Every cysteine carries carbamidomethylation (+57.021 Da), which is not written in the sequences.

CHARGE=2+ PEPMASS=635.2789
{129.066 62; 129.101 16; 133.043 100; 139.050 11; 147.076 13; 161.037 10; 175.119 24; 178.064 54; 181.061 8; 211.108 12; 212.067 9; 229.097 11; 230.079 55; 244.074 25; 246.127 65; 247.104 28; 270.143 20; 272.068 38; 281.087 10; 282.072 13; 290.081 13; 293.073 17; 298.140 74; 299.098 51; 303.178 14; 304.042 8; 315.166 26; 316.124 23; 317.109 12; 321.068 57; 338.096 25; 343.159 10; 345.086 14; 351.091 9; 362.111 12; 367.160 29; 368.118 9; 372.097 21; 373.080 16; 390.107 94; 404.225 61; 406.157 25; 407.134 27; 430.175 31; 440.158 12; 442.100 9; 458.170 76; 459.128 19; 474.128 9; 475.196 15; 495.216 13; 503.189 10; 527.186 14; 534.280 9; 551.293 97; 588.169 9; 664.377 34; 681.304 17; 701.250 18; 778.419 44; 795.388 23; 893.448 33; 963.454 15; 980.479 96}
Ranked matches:
  ECSDNLFTQR [high]
Molecular formula: C51H80N16O20S
Calculated mass: 1268.5456 Da
Mass error: -1.8 ppm
Intensity explained: 37%
Bond coverage: 8 of 9
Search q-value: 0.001
Organism: Homo sapiens
Observed mass: 1268.543 Da
Peptide ends: one end was not made by the enzyme
Peak annotations: 133.043 C(cam) immonium; 551.293 y4; 980.479 y8; 404.225 y3; 299.098 internal SDN-H2O; 778.419 y6; 272.068 b2-H2O; 664.377 y5; 893.448 y7; 175.119 y1; 701.250 b6-H2O; 963.454 y8-NH3; 303.178 y2; 290.081 b2; 317.109 internal SDN; 343.159 internal DNL; 588.169 b5-H2O; 474.128 b4-H2O

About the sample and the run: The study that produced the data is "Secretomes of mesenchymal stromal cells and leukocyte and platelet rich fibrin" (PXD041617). Taxonomy: Homo sapiens. The protease here was trypsin. Run on LTQ Orbitrap Elite, fragmented with HCD.